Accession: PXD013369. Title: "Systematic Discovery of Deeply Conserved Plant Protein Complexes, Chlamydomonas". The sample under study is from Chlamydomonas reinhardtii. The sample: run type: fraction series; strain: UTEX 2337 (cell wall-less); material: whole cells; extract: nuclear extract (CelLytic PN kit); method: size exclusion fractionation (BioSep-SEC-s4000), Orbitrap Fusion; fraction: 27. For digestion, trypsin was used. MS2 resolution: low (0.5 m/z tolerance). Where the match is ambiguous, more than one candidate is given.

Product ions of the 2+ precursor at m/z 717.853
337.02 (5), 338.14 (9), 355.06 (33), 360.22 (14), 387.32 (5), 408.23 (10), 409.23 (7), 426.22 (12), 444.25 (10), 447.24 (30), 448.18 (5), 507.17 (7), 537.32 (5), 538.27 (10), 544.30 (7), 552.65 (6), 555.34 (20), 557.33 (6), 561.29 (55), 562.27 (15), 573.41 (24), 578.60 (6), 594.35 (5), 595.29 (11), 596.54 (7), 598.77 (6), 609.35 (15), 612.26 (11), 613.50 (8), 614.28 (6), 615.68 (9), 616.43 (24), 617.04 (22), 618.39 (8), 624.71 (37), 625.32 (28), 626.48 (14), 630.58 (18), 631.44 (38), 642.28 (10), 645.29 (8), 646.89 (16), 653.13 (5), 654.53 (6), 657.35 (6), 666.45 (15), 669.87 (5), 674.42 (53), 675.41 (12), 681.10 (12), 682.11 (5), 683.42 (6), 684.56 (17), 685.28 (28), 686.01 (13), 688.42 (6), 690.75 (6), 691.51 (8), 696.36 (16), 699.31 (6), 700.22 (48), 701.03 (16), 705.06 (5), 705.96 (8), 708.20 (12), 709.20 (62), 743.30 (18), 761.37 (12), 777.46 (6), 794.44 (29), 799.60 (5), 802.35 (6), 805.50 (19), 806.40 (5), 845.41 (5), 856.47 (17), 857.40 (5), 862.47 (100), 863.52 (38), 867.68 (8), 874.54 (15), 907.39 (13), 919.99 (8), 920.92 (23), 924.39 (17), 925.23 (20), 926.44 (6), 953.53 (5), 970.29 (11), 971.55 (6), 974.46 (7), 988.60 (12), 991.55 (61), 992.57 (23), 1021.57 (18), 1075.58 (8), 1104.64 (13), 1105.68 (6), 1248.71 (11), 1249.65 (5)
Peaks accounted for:
  360.22 y3
  447.24 y4
  561.29 y5
  674.42 y6
  805.50 y7
  862.47 y8
  991.55 y9
  1104.64 y10
  596.54 y11 2+
  1248.71 y12
  624.71 y12 2+
  444.25 b5
  573.41 b6
  761.37 b8
  874.54 b9
  988.60 b10
  1075.58 b11
  657.35 y6-NH3
  845.41 y8-NH3
  974.46 y9-NH3
  426.22 b5-H2O
  555.34 b6-H2O
  856.47 b9-H2O
  971.55 b10-NH3
  709.20 prec-H2O 2+
  448.18 y4 isotope
  562.27 y5 isotope
  675.41 y6 isotope
  806.40 y7 isotope
  857.40 b9-H2O isotope
  863.52 y8 isotope
  992.57 y9 isotope
  1105.68 y10 isotope
  1249.65 y12 isotope
ID: SVGSLEGMLNSGQR (almost certain)
Elemental formula: C57H99N19O22S
Intensity explained: 48%
Backbone bonds with an ion: 10 of 13
Species: Chlamydomonas reinhardtii
Residues whose order the peaks leave open: S1-V2, G12-R14